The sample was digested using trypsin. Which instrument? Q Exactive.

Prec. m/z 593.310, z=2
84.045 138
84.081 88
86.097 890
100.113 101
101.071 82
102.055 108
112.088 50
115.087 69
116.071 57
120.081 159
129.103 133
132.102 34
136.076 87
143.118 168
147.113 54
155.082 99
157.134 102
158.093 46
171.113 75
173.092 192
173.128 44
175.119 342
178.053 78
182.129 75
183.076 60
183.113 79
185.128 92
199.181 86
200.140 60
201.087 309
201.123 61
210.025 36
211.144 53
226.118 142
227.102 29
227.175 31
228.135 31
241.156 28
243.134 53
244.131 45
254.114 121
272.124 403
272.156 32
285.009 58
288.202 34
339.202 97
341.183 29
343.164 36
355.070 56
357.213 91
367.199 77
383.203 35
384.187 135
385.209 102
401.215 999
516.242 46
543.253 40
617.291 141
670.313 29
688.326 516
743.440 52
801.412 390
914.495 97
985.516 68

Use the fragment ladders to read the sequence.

Neutral mass 1184.605 Da (precursor m/z 593.310, 2+).

Take water plus a proton (19.018) as the start and read the y series from the C-terminus:
y1 175.119: +156.101 = R
y3 401.215: +226.096 = a gap that fits E + P (order open)
y4 516.242: +115.027 = D
y5 617.291: +101.049 = T
y6 688.326: +71.035 = A
y7 801.412: +113.086 = L/I
y8 914.495: +113.083 = L/I
MH+ exceeds the last y ion by 271.12, corresponding to a gap that fits D + R (order open)

Here is the b series, read from the N-terminus and starting from a proton (1.007):
b2 201.087: +200.080 = a gap that fits A + E, or C + P (order open)
b3 272.124: +71.037 = A
b4 385.209: +113.085 = L/I

What the steps support is [200.080]ALLATD[226.096]R; they leave the rest open. I and L are not distinguished.

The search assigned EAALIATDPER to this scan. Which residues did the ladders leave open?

- EA: calculated 200.080, observed 200.080
- PE: calculated 226.095, observed 226.096
Total: 1184.604 Da calculated, 1184.605 Da from the precursor.

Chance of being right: 99%
Peak annotations:
y3	401.215
immonium L/I	86.097
y6	688.326
b3	272.124
y7	801.412
y1	175.119
b2	201.087
a2	173.092
y5	617.291
immonium E-H2O	84.045
y3-NH3	384.187
b3-H2O	254.114
a1	102.055
AL-CO internal	157.134
b4	385.209
y8	914.495
AL internal	185.128
a4	357.213
LI-CO internal	199.181
b4-H2O	367.199
b2-H2O	183.076
immonium R-NH3	112.088
y4	516.242
y1-NH3	158.093
a3	244.131
y3-H2O	383.203
LI internal	227.175
y6-H2O	670.313
PE internal	227.102